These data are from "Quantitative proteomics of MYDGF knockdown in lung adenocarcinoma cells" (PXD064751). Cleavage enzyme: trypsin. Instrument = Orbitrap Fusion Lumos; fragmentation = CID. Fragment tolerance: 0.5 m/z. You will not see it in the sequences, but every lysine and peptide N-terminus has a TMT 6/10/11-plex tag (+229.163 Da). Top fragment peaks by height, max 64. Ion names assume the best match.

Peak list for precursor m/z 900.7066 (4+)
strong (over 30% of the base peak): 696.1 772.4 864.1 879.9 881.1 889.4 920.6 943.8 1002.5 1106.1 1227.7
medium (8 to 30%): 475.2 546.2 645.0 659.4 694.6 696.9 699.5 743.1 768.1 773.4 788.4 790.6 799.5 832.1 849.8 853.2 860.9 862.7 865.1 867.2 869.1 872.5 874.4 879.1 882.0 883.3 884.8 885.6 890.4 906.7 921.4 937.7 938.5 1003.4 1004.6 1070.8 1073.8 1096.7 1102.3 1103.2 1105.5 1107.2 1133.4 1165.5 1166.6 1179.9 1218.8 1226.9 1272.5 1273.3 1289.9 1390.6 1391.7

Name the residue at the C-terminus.
Arginine, i.e. R.

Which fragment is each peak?
y3 475.2 | y4 546.2 | y5 659.4 | y6 788.4 | y7 889.4 | y8 1002.5 | y9 1165.5 | y11 1390.6 | y11++ 696.1 | y19++ 1102.3 | y22++ 1289.9 | y24+++ 943.8 | b5 772.4 | b10++ 699.5 | b11++ 743.1 | b12++ 799.5 | b13++ 864.1 | b14++ 920.6 | b18++ 1105.5 | b18-H2O++ 1096.7 | b5 isotope 773.4 | y7 isotope 890.4 | y8 isotope 1003.4 | y9 isotope 1166.6 | y11 isotope 1391.7

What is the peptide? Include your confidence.
LAQDDLHIM[+15.9949]DSLELPTGDPQYLTELAHYR - 99%

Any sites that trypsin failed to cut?
No, none.